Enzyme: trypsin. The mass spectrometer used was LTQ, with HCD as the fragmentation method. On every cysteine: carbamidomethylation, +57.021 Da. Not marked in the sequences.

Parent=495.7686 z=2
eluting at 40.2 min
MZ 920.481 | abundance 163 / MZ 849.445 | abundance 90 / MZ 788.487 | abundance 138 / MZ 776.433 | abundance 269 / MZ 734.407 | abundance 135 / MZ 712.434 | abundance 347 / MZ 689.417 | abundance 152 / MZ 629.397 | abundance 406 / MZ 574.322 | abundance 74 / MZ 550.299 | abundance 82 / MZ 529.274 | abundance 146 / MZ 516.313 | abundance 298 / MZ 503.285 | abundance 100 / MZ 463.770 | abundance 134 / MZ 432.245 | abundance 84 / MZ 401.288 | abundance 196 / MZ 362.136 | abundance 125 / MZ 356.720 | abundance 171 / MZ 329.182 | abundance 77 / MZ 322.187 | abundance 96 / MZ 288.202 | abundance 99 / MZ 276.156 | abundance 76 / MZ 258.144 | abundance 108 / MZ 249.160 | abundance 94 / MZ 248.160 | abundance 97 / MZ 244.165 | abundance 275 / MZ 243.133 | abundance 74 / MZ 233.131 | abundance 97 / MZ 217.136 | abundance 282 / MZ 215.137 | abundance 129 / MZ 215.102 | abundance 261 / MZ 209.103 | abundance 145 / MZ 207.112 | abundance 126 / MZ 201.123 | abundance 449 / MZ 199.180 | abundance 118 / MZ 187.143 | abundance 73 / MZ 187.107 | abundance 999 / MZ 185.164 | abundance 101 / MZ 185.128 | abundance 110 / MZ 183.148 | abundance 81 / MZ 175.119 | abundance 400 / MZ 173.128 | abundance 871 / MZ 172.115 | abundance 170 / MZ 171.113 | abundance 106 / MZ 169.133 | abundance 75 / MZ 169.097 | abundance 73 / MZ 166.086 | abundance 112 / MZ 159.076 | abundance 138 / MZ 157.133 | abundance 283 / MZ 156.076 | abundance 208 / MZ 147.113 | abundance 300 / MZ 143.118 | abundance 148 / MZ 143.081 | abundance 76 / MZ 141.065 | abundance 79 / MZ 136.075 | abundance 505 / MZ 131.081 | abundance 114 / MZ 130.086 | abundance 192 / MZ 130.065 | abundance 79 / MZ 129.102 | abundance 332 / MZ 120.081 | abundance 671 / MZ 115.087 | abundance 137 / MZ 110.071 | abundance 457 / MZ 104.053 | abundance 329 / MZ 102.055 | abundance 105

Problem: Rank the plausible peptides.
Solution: DVM[Oxidation]LDLLR (0.99)

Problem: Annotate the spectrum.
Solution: 104.053 = imm(M) | 175.119 = y1 | 187.107 = a2 | 215.102 = b2 | 288.202 = y2 | 362.136 = b3 | 401.288 = y3 | 463.770 = precursor-CH4SO^2 | 516.313 = y4 | 629.397 = y5 | 712.434 = y6-CH4SO | 776.433 = y6